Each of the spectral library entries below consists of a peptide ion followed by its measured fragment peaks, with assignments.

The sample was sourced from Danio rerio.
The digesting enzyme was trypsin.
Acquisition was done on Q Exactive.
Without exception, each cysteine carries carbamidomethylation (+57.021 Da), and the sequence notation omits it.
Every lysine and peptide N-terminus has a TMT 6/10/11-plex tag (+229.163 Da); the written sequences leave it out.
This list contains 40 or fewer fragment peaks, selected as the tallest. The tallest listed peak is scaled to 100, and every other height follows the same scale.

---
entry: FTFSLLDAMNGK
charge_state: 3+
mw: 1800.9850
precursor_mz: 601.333
peak_list:
  712.387: 100  # b4
  230.170: 84  # intact tag
  433.298: 37  # y2
  625.354: 25  # b3
  376.276: 25  # y1
  547.343: 24  # y3
  694.375: 21  # b4-H2O
  825.473: 19  # b5
  178.256: 12
  168.122: 12
Conf.: firm, 99%